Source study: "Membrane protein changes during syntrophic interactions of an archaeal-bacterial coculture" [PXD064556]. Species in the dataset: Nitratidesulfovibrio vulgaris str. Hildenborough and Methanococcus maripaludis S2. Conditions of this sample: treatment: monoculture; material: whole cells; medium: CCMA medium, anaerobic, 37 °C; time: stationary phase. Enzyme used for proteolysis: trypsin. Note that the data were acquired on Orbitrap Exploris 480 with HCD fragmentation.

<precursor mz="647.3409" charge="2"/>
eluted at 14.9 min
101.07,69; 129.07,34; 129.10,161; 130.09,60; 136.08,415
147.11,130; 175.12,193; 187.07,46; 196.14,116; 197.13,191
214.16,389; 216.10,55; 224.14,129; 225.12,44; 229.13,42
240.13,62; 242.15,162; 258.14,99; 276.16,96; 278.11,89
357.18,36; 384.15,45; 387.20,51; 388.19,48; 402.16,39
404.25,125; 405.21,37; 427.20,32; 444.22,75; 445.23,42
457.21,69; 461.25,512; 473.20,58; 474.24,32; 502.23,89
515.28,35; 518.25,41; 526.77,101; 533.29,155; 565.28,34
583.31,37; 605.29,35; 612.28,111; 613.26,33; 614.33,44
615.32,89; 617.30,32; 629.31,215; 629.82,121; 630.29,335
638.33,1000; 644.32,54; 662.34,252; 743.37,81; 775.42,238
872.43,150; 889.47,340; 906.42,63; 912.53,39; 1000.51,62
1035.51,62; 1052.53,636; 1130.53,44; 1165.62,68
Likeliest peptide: QLYNLEEKEK, high
Modified residues: none
Formula: C57H92N14O20
Monoisotopic mass: 1292.6612 Da
Share of listed intensity explained: 66%
Backbone bonds with an ion: 9 of 9
Protein's organism: Methanococcus maripaludis
Order not fixed by the main ion series: none
Fragment annotation: 101.07 (a1) | 129.10 (y1-18) | 130.09 (y1-17) | 136.08 (immonium Y) | 147.11 (y1) | 214.16 (a2) | 224.14 (b2-18) | 225.12 (b2-17) | 242.15 (b2) | 258.14 (y2-18) | 276.16 (y2) | 278.11 (YN internal) | 388.19 (b3-17) | 404.25 (y3) | 405.21 (b3) | 445.23 (y7^2) | 502.23 (b4-17) | 515.28 (y4-18) | 518.25 (y8-17^2) | 526.77 (y8^2) | 533.29 (y4) | 565.28 (b9-18^2) | 583.31 (y9^2) | 614.33 (b5-18) | 615.32 (b5-17) | 638.33 (prec-18^2) | 644.32 (y5-18) | 662.34 (y5) | 743.37 (b6-18) | 775.42 (y6) | 889.47 (y7) | 1000.51 (b8-18) | 1035.51 (y8-17) | 1052.53 (y8) | 1130.53 (b9-17) | 1165.62 (y9)